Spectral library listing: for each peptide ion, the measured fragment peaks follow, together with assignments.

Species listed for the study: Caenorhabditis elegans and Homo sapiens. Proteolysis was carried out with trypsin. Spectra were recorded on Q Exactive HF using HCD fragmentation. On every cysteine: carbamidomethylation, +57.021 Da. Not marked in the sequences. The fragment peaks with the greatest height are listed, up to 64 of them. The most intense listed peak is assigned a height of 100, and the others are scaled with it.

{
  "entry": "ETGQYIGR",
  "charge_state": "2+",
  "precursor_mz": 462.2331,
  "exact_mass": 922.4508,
  "peaks": [
  {"mass": 70.07, "h": 41},
  {"mass": 72.08, "h": 69},
  {"mass": 74.06, "h": 22, "ann": "Imm-T"},
  {"mass": 75.06, "h": 21},
  {"mass": 84.04, "h": 22, "ann": "Imm-E-18"},
  {"mass": 84.08, "h": 31},
  {"mass": 86.10, "h": 46, "ann": "Imm-L/I"},
  {"mass": 101.07, "h": 20, "ann": "Imm-Q"},
  {"mass": 102.06, "h": 26, "ann": "a1"},
  {"mass": 110.07, "h": 30},
  {"mass": 127.09, "h": 11},
  {"mass": 129.07, "h": 9},
  {"mass": 129.10, "h": 46},
  {"mass": 130.09, "h": 22},
  {"mass": 136.08, "h": 15, "ann": "Imm-Y"},
  {"mass": 138.06, "h": 27},
  {"mass": 140.07, "h": 36},
  {"mass": 141.07, "h": 9},
  {"mass": 143.12, "h": 100},
  {"mass": 147.11, "h": 45},
  {"mass": 155.08, "h": 8},
  {"mass": 158.08, "h": 15},
  {"mass": 158.09, "h": 10, "ann": "y1-17"},
  {"mass": 159.08, "h": 14},
  {"mass": 167.08, "h": 8},
  {"mass": 169.06, "h": 14},
  {"mass": 169.10, "h": 9},
  {"mass": 169.13, "h": 10},
  {"mass": 171.11, "h": 34},
  {"mass": 173.13, "h": 17},
  {"mass": 175.12, "h": 42, "ann": "y1"},
  {"mass": 185.09, "h": 39},
  {"mass": 186.09, "h": 43},
  {"mass": 187.11, "h": 12},
  {"mass": 195.08, "h": 30},
  {"mass": 201.12, "h": 12},
  {"mass": 202.05, "h": 10},
  {"mass": 203.10, "h": 33, "ann": "a2"},
  {"mass": 213.09, "h": 25, "ann": "b2-18"},
  {"mass": 215.11, "h": 9, "ann": "y2-17"},
  {"mass": 224.10, "h": 9},
  {"mass": 231.10, "h": 12, "ann": "b2"},
  {"mass": 232.14, "h": 90, "ann": "y2"},
  {"mass": 234.15, "h": 20},
  {"mass": 246.18, "h": 8},
  {"mass": 249.16, "h": 12},
  {"mass": 262.14, "h": 11},
  {"mass": 287.14, "h": 28, "ann": "TGQ internal"},
  {"mass": 304.13, "h": 11},
  {"mass": 309.67, "h": 13},
  {"mass": 330.16, "h": 7},
  {"mass": 343.20, "h": 8},
  {"mass": 345.22, "h": 52, "ann": "y3"},
  {"mass": 349.15, "h": 8, "ann": "GQY internal"},
  {"mass": 359.03, "h": 8},
  {"mass": 398.17, "h": 14, "ann": "b4-18"},
  {"mass": 442.24, "h": 10},
  {"mass": 508.29, "h": 83, "ann": "y4"},
  {"mass": 619.32, "h": 14, "ann": "y5-17"},
  {"mass": 636.35, "h": 13, "ann": "y5"},
  {"mass": 642.36, "h": 15},
  {"mass": 676.34, "h": 12, "ann": "y6-17"},
  {"mass": 693.37, "h": 51, "ann": "y6"},
  {"mass": 753.40, "h": 8}
]
}
Confidence: near certain

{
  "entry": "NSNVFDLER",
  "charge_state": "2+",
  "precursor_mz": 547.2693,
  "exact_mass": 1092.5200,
  "peaks": [
  {"mass": 84.04, "h": 9, "ann": "Imm-E-18"},
  {"mass": 84.08, "h": 21},
  {"mass": 86.10, "h": 100, "ann": "Imm-L/I"},
  {"mass": 87.06, "h": 15, "ann": "a1"},
  {"mass": 88.04, "h": 13, "ann": "Imm-D"},
  {"mass": 101.07, "h": 8},
  {"mass": 102.06, "h": 9, "ann": "Imm-E"},
  {"mass": 110.07, "h": 29},
  {"mass": 115.09, "h": 5},
  {"mass": 120.08, "h": 43, "ann": "Imm-F"},
  {"mass": 129.07, "h": 7},
  {"mass": 129.10, "h": 27},
  {"mass": 130.09, "h": 17},
  {"mass": 136.08, "h": 54},
  {"mass": 143.08, "h": 5},
  {"mass": 147.11, "h": 27},
  {"mass": 152.07, "h": 5},
  {"mass": 157.06, "h": 6},
  {"mass": 157.13, "h": 7},
  {"mass": 159.08, "h": 6},
  {"mass": 169.10, "h": 5},
  {"mass": 173.09, "h": 5},
  {"mass": 174.09, "h": 8, "ann": "a2"},
  {"mass": 175.12, "h": 29, "ann": "y1"},
  {"mass": 183.15, "h": 7},
  {"mass": 185.09, "h": 6},
  {"mass": 185.13, "h": 5},
  {"mass": 185.17, "h": 71},
  {"mass": 187.14, "h": 18},
  {"mass": 191.12, "h": 10},
  {"mass": 197.13, "h": 5},
  {"mass": 199.11, "h": 8},
  {"mass": 202.08, "h": 16, "ann": "b2"},
  {"mass": 207.11, "h": 25},
  {"mass": 211.14, "h": 5},
  {"mass": 213.16, "h": 76},
  {"mass": 215.14, "h": 14},
  {"mass": 227.10, "h": 11},
  {"mass": 235.11, "h": 15},
  {"mass": 244.17, "h": 6},
  {"mass": 248.16, "h": 6},
  {"mass": 249.16, "h": 28},
  {"mass": 277.15, "h": 17},
  {"mass": 305.18, "h": 6},
  {"mass": 316.12, "h": 5, "ann": "b3"},
  {"mass": 341.14, "h": 6},
  {"mass": 362.21, "h": 14},
  {"mass": 380.68, "h": 5},
  {"mass": 384.18, "h": 21},
  {"mass": 417.25, "h": 11, "ann": "y3"},
  {"mass": 490.23, "h": 8},
  {"mass": 532.27, "h": 8, "ann": "y4"},
  {"mass": 541.26, "h": 17},
  {"mass": 605.25, "h": 9},
  {"mass": 679.34, "h": 17, "ann": "y5"},
  {"mass": 718.34, "h": 12},
  {"mass": 749.35, "h": 6},
  {"mass": 760.36, "h": 8},
  {"mass": 767.36, "h": 40},
  {"mass": 778.40, "h": 7, "ann": "y6"},
  {"mass": 779.39, "h": 6},
  {"mass": 817.41, "h": 17},
  {"mass": 880.44, "h": 10},
  {"mass": 892.44, "h": 8, "ann": "y7"}
]
}
Confidence: near certain

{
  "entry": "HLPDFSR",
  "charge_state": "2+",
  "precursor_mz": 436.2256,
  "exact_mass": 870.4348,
  "peaks": [
  {"mass": 70.07, "h": 17, "ann": "Imm-P"},
  {"mass": 72.08, "h": 20},
  {"mass": 74.06, "h": 4},
  {"mass": 84.04, "h": 6},
  {"mass": 84.08, "h": 18},
  {"mass": 86.10, "h": 46, "ann": "Imm-L/I"},
  {"mass": 87.06, "h": 3},
  {"mass": 88.04, "h": 3, "ann": "Imm-D"},
  {"mass": 101.07, "h": 6},
  {"mass": 102.06, "h": 3},
  {"mass": 110.07, "h": 70, "ann": "Imm-H"},
  {"mass": 112.09, "h": 3, "ann": "Imm-R-17"},
  {"mass": 120.08, "h": 21, "ann": "Imm-F"},
  {"mass": 129.10, "h": 19},
  {"mass": 130.09, "h": 10},
  {"mass": 134.06, "h": 2},
  {"mass": 136.08, "h": 32},
  {"mass": 138.07, "h": 11},
  {"mass": 143.12, "h": 5},
  {"mass": 147.11, "h": 21},
  {"mass": 148.06, "h": 8},
  {"mass": 152.07, "h": 2},
  {"mass": 157.13, "h": 3},
  {"mass": 158.09, "h": 6, "ann": "y1-17"},
  {"mass": 166.06, "h": 3},
  {"mass": 171.11, "h": 3},
  {"mass": 171.15, "h": 2},
  {"mass": 173.13, "h": 4},
  {"mass": 175.12, "h": 22, "ann": "y1"},
  {"mass": 178.13, "h": 15},
  {"mass": 183.11, "h": 3},
  {"mass": 185.09, "h": 4, "ann": "PD-28 internal"},
  {"mass": 185.16, "h": 5},
  {"mass": 187.14, "h": 5},
  {"mass": 193.10, "h": 15},
  {"mass": 197.13, "h": 3},
  {"mass": 200.14, "h": 3},
  {"mass": 201.12, "h": 7},
  {"mass": 206.13, "h": 7},
  {"mass": 213.09, "h": 10, "ann": "PD internal"},
  {"mass": 215.14, "h": 3},
  {"mass": 218.15, "h": 11},
  {"mass": 219.08, "h": 3},
  {"mass": 223.16, "h": 100, "ann": "a2"},
  {"mass": 226.12, "h": 3},
  {"mass": 232.14, "h": 2},
  {"mass": 234.12, "h": 4},
  {"mass": 244.17, "h": 4},
  {"mass": 245.12, "h": 3, "ann": "y2-17"},
  {"mass": 251.15, "h": 49, "ann": "b2"},
  {"mass": 251.18, "h": 3},
  {"mass": 276.10, "h": 3},
  {"mass": 316.11, "h": 5},
  {"mass": 318.18, "h": 3},
  {"mass": 323.19, "h": 3},
  {"mass": 360.15, "h": 4, "ann": "PDF internal"},
  {"mass": 372.23, "h": 14},
  {"mass": 392.19, "h": 3, "ann": "y3-17"},
  {"mass": 409.22, "h": 35, "ann": "y3"},
  {"mass": 447.19, "h": 3, "ann": "PDFS internal"},
  {"mass": 464.22, "h": 3},
  {"mass": 604.27, "h": 6, "ann": "y5-17"},
  {"mass": 621.30, "h": 62, "ann": "y5"},
  {"mass": 734.38, "h": 8, "ann": "y6"}
]
}
Confidence: very likely

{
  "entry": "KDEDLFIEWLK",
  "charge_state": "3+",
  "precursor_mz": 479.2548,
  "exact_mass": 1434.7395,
  "peaks": [
  {"mass": 102.06, "h": 2, "ann": "Imm-E"},
  {"mass": 103.05, "h": 3},
  {"mass": 110.07, "h": 1},
  {"mass": 120.08, "h": 100, "ann": "Imm-F"},
  {"mass": 129.10, "h": 14, "ann": "y1-18"},
  {"mass": 130.07, "h": 3},
  {"mass": 130.09, "h": 8, "ann": "y1-17"},
  {"mass": 132.08, "h": 1},
  {"mass": 136.08, "h": 1},
  {"mass": 147.11, "h": 15, "ann": "y1"},
  {"mass": 157.06, "h": 2},
  {"mass": 159.09, "h": 18, "ann": "Imm-W"},
  {"mass": 197.16, "h": 3},
  {"mass": 215.14, "h": 2, "ann": "IE-28 internal"},
  {"mass": 226.12, "h": 3, "ann": "b2-18"},
  {"mass": 231.15, "h": 2},
  {"mass": 233.16, "h": 6, "ann": "LF-28 internal"},
  {"mass": 242.19, "h": 3, "ann": "y2-18"},
  {"mass": 243.13, "h": 7, "ann": "IE internal"},
  {"mass": 244.13, "h": 9, "ann": "b2"},
  {"mass": 245.08, "h": 3, "ann": "DE internal"},
  {"mass": 255.15, "h": 1},
  {"mass": 260.20, "h": 17, "ann": "y2"},
  {"mass": 260.23, "h": 1},
  {"mass": 261.16, "h": 3, "ann": "LF internal"},
  {"mass": 261.20, "h": 1},
  {"mass": 270.12, "h": 2},
  {"mass": 272.18, "h": 7, "ann": "WL-28 internal"},
  {"mass": 280.11, "h": 1},
  {"mass": 288.13, "h": 5, "ann": "EW-28 internal"},
  {"mass": 298.12, "h": 5, "ann": "EW-18 internal"},
  {"mass": 300.17, "h": 2, "ann": "WL internal"},
  {"mass": 312.16, "h": 1},
  {"mass": 316.13, "h": 10, "ann": "EW internal"},
  {"mass": 355.16, "h": 3, "ann": "b3-18"},
  {"mass": 357.21, "h": 3},
  {"mass": 360.10, "h": 7, "ann": "DED internal"},
  {"mass": 373.17, "h": 7, "ann": "b3"},
  {"mass": 390.20, "h": 3, "ann": "FIE internal"},
  {"mass": 411.20, "h": 1, "ann": "IEW-18 internal"},
  {"mass": 424.19, "h": 2},
  {"mass": 429.21, "h": 10, "ann": "IEW internal"},
  {"mass": 434.17, "h": 1},
  {"mass": 442.19, "h": 7},
  {"mass": 446.28, "h": 12, "ann": "y3"},
  {"mass": 452.18, "h": 1},
  {"mass": 470.19, "h": 6, "ann": "b4-18"},
  {"mass": 471.18, "h": 2},
  {"mass": 473.19, "h": 1, "ann": "DEDL internal"},
  {"mass": 486.26, "h": 1},
  {"mass": 488.20, "h": 18, "ann": "b4"},
  {"mass": 542.30, "h": 2, "ann": "IEWL internal"},
  {"mass": 557.31, "h": 8, "ann": "y4-18"},
  {"mass": 573.29, "h": 4, "ann": "a5"},
  {"mass": 575.32, "h": 20, "ann": "y4"},
  {"mass": 583.28, "h": 4, "ann": "b5-18"},
  {"mass": 601.28, "h": 16, "ann": "b5"},
  {"mass": 635.27, "h": 2},
  {"mass": 688.40, "h": 16, "ann": "y5"},
  {"mass": 720.36, "h": 2, "ann": "a6"},
  {"mass": 721.37, "h": 1},
  {"mass": 730.34, "h": 2, "ann": "b6-18"},
  {"mass": 748.35, "h": 6, "ann": "b6"},
  {"mass": 835.47, "h": 3, "ann": "y6"}
]
}
Confidence: near certain

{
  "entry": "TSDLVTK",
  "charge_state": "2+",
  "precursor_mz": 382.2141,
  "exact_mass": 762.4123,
  "peaks": [
  {"mass": 56.05, "h": 9},
  {"mass": 60.05, "h": 6, "ann": "Imm-S"},
  {"mass": 60.06, "h": 4},
  {"mass": 70.07, "h": 16},
  {"mass": 72.08, "h": 25, "ann": "Imm-V"},
  {"mass": 74.06, "h": 100, "ann": "a1"},
  {"mass": 84.05, "h": 37},
  {"mass": 84.08, "h": 21, "ann": "Imm-K-17"},
  {"mass": 86.10, "h": 63, "ann": "Imm-L/I"},
  {"mass": 87.06, "h": 6},
  {"mass": 98.06, "h": 8},
  {"mass": 99.09, "h": 4},
  {"mass": 100.08, "h": 4},
  {"mass": 101.07, "h": 10},
  {"mass": 101.11, "h": 4, "ann": "Imm-K"},
  {"mass": 102.06, "h": 16},
  {"mass": 110.07, "h": 15},
  {"mass": 113.07, "h": 4},
  {"mass": 115.09, "h": 4},
  {"mass": 116.07, "h": 16},
  {"mass": 118.09, "h": 6},
  {"mass": 120.08, "h": 14},
  {"mass": 128.07, "h": 4},
  {"mass": 129.07, "h": 5},
  {"mass": 129.10, "h": 31, "ann": "y1-18"},
  {"mass": 130.09, "h": 19, "ann": "y1-17"},
  {"mass": 136.08, "h": 5},
  {"mass": 143.08, "h": 19},
  {"mass": 145.06, "h": 5},
  {"mass": 147.11, "h": 35, "ann": "y1"},
  {"mass": 155.08, "h": 5},
  {"mass": 158.09, "h": 4},
  {"mass": 161.09, "h": 53, "ann": "a2"},
  {"mass": 166.06, "h": 6},
  {"mass": 171.08, "h": 11, "ann": "b2-18"},
  {"mass": 173.13, "h": 11, "ann": "VT-28 internal"},
  {"mass": 175.07, "h": 4},
  {"mass": 175.12, "h": 12},
  {"mass": 183.11, "h": 5, "ann": "VT-18 internal"},
  {"mass": 189.09, "h": 23, "ann": "b2"},
  {"mass": 201.12, "h": 18, "ann": "VT internal"},
  {"mass": 210.05, "h": 4},
  {"mass": 216.10, "h": 5},
  {"mass": 226.12, "h": 4},
  {"mass": 229.12, "h": 15, "ann": "DL internal"},
  {"mass": 230.15, "h": 12, "ann": "y2-18"},
  {"mass": 235.12, "h": 8},
  {"mass": 236.12, "h": 13},
  {"mass": 242.08, "h": 4},
  {"mass": 248.16, "h": 61, "ann": "y2"},
  {"mass": 258.14, "h": 5},
  {"mass": 261.16, "h": 5},
  {"mass": 285.17, "h": 4},
  {"mass": 286.10, "h": 7, "ann": "b3-18"},
  {"mass": 304.11, "h": 7, "ann": "b3"},
  {"mass": 316.15, "h": 18, "ann": "SDL internal"},
  {"mass": 328.19, "h": 6, "ann": "DLV internal"},
  {"mass": 347.23, "h": 19, "ann": "y3"},
  {"mass": 351.19, "h": 6},
  {"mass": 351.69, "h": 4},
  {"mass": 415.22, "h": 5, "ann": "SDLV internal"},
  {"mass": 460.31, "h": 14, "ann": "y4"},
  {"mass": 575.34, "h": 25, "ann": "y5"},
  {"mass": 662.37, "h": 23, "ann": "y6"}
]
}
Confidence: near certain